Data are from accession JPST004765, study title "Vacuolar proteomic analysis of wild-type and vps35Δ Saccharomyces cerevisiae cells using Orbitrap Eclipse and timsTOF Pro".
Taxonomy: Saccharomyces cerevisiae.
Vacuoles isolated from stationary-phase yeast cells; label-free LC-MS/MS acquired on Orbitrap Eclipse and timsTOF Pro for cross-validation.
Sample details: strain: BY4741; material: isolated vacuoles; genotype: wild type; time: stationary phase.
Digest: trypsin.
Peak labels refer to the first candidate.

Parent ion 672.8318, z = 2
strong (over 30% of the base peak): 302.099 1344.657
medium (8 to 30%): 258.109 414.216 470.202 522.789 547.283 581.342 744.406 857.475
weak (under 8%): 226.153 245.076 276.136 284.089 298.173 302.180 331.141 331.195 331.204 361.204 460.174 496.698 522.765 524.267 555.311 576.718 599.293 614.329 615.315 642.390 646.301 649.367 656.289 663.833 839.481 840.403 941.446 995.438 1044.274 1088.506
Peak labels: 1344.66 = precursor | 302.10 = b3 | 581.34 = y5 | 744.41 = y6 | 857.48 = y7 | 414.22 = int. LYH | 298.17 = int. ISP | 331.20 = y3 | 615.32 = y10²⁺ | 284.09 = b3-H2O | 226.15 = y2-H2O | 663.83 = precursor-H2O²⁺ | 839.48 = y7-H2O
Proposed sequence: DGEWLYHISPK 0.99
Elemental formula: C63H89N15O18
Theoretical neutral mass: 1343.6510 Da
Mass error: -1.5 ppm
Intensity explained: 62%
Bonds covered: 6 of 10
Protein: Phosphomevalonate kinase (ERG8, P24521)
Residues: 64-74
Taxon: Saccharomyces cerevisiae
Measured neutral mass: 1343.649 Da
Residues whose order the peaks leave open: G2-E3, H7-I8, S9-K11